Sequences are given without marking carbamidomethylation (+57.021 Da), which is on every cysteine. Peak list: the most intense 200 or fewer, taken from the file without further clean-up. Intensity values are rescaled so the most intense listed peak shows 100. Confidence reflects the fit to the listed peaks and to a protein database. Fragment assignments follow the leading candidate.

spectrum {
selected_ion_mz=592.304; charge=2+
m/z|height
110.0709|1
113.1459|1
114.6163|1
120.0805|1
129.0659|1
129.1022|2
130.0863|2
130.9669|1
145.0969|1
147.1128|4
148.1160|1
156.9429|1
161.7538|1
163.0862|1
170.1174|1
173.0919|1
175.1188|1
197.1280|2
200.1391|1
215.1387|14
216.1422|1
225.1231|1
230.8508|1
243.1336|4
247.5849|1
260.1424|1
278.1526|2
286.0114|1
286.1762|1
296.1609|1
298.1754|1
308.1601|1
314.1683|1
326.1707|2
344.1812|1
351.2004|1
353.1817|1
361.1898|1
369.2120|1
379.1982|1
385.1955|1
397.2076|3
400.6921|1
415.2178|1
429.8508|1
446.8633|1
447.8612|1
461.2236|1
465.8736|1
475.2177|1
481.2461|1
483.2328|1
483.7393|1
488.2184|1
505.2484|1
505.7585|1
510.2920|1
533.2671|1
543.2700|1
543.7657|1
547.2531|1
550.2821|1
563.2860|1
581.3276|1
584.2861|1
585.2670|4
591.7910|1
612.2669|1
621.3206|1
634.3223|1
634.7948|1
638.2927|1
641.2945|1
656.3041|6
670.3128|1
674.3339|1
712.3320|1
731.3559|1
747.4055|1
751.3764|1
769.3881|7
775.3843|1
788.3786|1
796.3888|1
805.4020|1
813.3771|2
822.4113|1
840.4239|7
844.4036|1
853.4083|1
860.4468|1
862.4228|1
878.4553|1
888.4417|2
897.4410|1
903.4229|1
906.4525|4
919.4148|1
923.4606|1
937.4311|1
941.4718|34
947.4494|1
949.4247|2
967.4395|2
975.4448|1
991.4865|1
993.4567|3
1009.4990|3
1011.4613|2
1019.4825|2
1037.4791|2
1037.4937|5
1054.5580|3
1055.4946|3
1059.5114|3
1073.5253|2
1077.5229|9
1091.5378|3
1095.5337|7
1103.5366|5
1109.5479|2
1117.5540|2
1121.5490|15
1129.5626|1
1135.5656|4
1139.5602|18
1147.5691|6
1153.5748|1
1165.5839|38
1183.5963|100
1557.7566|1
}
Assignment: unidentified

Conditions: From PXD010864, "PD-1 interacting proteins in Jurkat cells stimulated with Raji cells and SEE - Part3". The origin of the sample is Homo sapiens. Affinity purification-mass spectrometry of Twin-Strep-tagged PD-1 expressed in Jurkat T cells to define the PD-1 interactome after contact with Raji B cells, with or without PD-L1 and the superantigen SEE. Cells were lysed before or 2 and 5 min after contact, with untagged PD-1 Jurkat cells as specificity controls, in three biological replicates. The runs here are peak lists from data-dependent runs used for spectral library building. Sample conditions: strain: Jurkat T cells with Raji B cells; material: cell lysate; extract: Strep-Tactin affinity purification of PD-1 complexes. Digestion of the proteins employed trypsin. The data come from Orbitrap Fusion Lumos. Processing: isotope clusters collapsed and converted to charge 1; other peaks left as measured.